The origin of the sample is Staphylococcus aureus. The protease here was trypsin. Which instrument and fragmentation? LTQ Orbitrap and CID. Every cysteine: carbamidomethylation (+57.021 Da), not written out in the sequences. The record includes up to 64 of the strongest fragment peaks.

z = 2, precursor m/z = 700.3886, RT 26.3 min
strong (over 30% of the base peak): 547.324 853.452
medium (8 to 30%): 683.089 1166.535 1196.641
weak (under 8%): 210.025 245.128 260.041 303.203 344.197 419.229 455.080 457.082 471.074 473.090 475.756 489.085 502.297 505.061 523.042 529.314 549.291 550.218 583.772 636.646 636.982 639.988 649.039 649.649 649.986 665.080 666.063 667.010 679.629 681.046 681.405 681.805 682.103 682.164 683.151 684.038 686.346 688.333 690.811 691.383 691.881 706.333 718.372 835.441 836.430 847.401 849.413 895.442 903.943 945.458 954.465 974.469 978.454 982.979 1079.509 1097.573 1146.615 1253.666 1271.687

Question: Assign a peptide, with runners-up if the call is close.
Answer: RPSVQIGDPFVGK, probability 99%

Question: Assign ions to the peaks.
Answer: b8 at 853.452, y5 at 547.324, b11 at 1196.641, p-NH3²⁺ at 691.881, p-H2O²⁺ at 691.383, b10 at 1097.573, b8-H2O at 835.441, y3 at 303.203, b8-NH3 at 836.430, b10²⁺ at 549.291, int(PFV) at 344.197, b12 at 1253.666, b6 at 681.405, int(PF) at 245.128, b9²⁺ at 475.756, y11 at 1146.615

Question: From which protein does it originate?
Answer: Phosphoribosylformylglycinamidine synthase subunit PurL (purL, P65900), residues 241 to 253.